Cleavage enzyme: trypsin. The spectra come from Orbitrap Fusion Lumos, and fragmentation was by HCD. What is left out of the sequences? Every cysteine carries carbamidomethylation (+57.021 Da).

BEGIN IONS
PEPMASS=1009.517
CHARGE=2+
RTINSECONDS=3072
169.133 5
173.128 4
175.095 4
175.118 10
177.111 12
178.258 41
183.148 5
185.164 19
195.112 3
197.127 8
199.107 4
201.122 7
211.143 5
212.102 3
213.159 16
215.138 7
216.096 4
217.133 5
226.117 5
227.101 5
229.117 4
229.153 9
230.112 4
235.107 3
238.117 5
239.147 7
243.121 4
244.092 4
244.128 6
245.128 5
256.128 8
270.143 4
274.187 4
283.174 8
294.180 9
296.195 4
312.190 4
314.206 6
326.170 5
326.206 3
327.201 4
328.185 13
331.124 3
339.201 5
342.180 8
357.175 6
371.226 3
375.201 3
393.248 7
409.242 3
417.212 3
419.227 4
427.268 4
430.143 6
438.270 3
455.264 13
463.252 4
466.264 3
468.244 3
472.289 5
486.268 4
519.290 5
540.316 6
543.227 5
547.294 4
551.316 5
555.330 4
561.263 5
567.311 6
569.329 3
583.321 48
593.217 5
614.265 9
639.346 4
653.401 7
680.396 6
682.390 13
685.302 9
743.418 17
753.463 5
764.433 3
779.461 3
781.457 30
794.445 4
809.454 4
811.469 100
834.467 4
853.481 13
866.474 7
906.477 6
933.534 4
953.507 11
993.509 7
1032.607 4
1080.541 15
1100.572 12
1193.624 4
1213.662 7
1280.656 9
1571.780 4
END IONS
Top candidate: VIDFSNELFSGPTAFVFK, probability 90%
Chemical formula: C97H140N20O27 | Bond coverage: 10 of 17 | Observed mass: 2017.019 Da | Order not fixed by the main ion series: V1-I2, F4-E7, P12-A14, F17-K18
Interpreted peaks: y2 (294.180) | y3 (393.248) | y4 (540.316) | y7 (809.454) | y8 (866.474) | y9 (953.507) | y10 (1100.572) | y11 (1213.662) | b2 (213.159) | b3 (328.185) | a2 (185.164)